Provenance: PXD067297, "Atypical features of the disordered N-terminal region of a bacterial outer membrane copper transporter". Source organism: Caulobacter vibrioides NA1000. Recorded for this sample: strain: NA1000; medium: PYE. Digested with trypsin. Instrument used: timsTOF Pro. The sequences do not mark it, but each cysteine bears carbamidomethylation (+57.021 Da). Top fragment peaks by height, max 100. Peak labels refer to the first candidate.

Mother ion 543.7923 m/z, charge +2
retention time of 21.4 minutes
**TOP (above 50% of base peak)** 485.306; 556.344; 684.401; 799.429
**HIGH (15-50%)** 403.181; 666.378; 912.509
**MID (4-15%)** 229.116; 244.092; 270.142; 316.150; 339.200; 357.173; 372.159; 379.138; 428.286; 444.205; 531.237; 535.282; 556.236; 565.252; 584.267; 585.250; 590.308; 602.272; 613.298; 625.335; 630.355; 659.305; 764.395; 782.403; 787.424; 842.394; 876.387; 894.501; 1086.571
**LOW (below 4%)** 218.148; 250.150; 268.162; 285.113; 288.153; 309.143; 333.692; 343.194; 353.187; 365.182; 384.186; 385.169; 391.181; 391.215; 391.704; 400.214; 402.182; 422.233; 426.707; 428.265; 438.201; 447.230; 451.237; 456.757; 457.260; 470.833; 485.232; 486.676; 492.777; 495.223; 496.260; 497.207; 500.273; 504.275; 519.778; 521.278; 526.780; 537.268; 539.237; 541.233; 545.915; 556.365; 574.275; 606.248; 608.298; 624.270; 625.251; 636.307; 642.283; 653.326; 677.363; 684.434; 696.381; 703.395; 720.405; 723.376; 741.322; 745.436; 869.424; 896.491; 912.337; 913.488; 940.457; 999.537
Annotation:
218.148 y2 +AK
428.286 y4 +PI
485.306 y5 +G
556.344 y6 +A
684.401 y7 +Q
799.429 y8 +D
400.214 y8^2
912.509 y9 +L
456.757 y9^2
999.537 y10 +S
500.273 y10^2
288.153 b3 +SSL
403.181 b4 +D
531.237 b5 +Q
602.272 b6 +A
659.305 b7 +G
869.424 b9 +PI
940.457 b10 +A
782.403 y8-NH3
391.215 y8-H2O^2
391.704 y8-NH3^2
894.501 y9-H2O
270.142 b3-H2O
385.169 b4-H2O
584.267 b6-H2O
585.250 b6-NH3
642.283 b7-NH3
574.275 a6
535.282 parent-NH3^2
1086.571 parent
229.116 int LD
244.092 int DQ
268.162 int GPI
316.150 int SLD
339.200 int AGPI
357.173 int LDQ
444.205 int SLDQ
Peptide call: SSLDQAGPIAK
Probability: 99%
Competing matches: none
Modifications: none
Chemical formula: C46H79N13O17
Calculated mass: 1085.5717 Da
Matched intensity: 67%
Bonds covered: 9 of 10
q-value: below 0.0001
Order not shown by the fragments: P8-I9